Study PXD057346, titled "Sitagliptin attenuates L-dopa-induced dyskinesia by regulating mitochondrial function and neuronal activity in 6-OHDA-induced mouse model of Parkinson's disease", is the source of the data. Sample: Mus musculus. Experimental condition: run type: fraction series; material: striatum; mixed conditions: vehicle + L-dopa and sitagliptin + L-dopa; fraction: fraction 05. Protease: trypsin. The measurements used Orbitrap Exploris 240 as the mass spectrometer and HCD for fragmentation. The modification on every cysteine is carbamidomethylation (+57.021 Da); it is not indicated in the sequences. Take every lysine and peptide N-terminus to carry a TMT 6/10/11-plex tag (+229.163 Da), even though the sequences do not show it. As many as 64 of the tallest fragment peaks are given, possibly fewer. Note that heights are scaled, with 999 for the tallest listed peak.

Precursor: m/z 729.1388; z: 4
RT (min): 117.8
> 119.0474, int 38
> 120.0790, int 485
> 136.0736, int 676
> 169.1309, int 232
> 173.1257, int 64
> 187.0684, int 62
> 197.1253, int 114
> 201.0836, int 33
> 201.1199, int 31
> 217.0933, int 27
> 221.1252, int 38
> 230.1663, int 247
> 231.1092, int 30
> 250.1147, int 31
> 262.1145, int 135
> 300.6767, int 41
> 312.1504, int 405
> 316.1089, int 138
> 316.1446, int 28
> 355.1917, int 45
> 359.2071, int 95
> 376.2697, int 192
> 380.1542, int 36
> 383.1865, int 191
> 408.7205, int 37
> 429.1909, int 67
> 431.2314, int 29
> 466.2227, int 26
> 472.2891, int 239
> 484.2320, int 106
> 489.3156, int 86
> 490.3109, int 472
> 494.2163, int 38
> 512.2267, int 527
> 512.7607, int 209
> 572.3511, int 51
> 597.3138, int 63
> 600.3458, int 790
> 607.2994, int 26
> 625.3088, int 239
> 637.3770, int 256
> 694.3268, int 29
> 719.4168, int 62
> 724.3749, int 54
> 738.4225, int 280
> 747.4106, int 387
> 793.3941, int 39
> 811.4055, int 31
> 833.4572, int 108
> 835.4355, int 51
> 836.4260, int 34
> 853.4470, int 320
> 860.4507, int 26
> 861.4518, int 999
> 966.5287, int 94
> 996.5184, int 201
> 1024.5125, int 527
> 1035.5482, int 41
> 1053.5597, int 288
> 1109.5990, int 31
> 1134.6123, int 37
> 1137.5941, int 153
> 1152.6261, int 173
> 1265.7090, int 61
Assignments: y_1 at 376.27, y_2 at 490.31, y_3 at 637.38, y_4 at 738.42, y_5 at 853.45, y_6 at 966.53, y_7 at 1053.56, y_8 at 1152.63, y_9 at 1265.71, b_1 at 359.21, b_2 at 472.29, b_3 at 600.35, b_4 at 747.41, b_5 at 861.45, b_6 at 1024.51, b_7 at 1137.59, y_5-H2O at 835.44, y_5-NH3 at 836.43, y_7-H2O at 1035.55, y_8-H2O at 1134.61, a_3 at 572.35, a_4 at 719.42, a_5 at 833.46, a_6 at 996.52, a_7 at 1109.60, internal PV-CO at 169.13, internal SI-CO at 173.13, internal DA at 187.07, internal PV at 197.13, internal AE at 201.08, internal SI at 201.12, internal FN at 262.11, internal PVD at 312.15, internal DAE at 316.11, internal SID at 316.14, internal PVDA at 383.19, internal DAEI at 429.19, internal PVDAE at 512.23, internal PVDAEI at 625.31, imm F at 120.08, imm Y at 136.07, tag ion at 230.17
Best match: ELQFNYIPVDAEIVSIDTFNK (firm, 99%)
Modified residues: only the fixed ones | Monoisotopic mass: 2912.5577 Da | Intensity explained: 90% | Protein match: KICSTOR complex protein kaptin (Kptn, Q8VCX6) | Species: Mus musculus | Neutral mass: 2912.526 Da